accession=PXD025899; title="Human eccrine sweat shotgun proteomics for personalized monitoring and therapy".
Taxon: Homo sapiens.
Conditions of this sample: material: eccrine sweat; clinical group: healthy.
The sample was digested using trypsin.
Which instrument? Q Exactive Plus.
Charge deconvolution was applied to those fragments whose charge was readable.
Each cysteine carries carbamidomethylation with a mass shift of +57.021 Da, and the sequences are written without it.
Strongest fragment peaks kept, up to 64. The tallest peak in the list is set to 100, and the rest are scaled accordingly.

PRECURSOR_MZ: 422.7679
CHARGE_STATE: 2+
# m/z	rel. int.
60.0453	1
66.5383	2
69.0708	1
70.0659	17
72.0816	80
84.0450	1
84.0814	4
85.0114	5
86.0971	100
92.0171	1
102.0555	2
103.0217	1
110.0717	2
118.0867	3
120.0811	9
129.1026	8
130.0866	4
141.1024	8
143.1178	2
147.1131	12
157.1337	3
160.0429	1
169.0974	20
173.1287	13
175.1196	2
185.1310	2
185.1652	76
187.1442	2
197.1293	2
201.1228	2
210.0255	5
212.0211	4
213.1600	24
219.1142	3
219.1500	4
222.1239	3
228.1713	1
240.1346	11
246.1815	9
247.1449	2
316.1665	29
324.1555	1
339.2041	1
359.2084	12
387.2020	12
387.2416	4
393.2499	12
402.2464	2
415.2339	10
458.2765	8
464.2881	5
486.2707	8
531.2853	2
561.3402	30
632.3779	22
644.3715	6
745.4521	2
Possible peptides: {"VIAPAFVK": 0.99}
Modified residues: none | Chemical formula: C42H69N9O9 | Theoretical neutral mass: 843.5218 Da | Mass error: -0.7 ppm | Intensity explained: 83% | Protein: Enolase 1 (ENO1, P00924) | Residues: 72-79 | Taxon: Saccharomyces cerevisiae | Residues whose order the peaks leave open: V1-I2
Peak labels: y1 at 147.1131; y2 at 246.1815; y3 at 393.2499; y4 at 464.2881; y5 at 561.3402; y6 at 632.3779; b2 at 213.1600; y1-H2O at 129.1026; y1-NH3 at 130.0866; y2-H2O at 228.1713; a2 at 185.1652; int. AP-CO at 141.1024; int. AP at 169.0974; int. AF at 219.1142; int. FV-CO at 219.1500; int. APA at 240.1346; int. FV at 247.1449; int. PAF at 316.1665; int. APAF at 387.2020; int. PAFV at 415.2339; immonium P at 70.0659; immonium V at 72.0816; immonium K-NH3 at 84.0814; immonium L/I at 86.0971; immonium F at 120.0811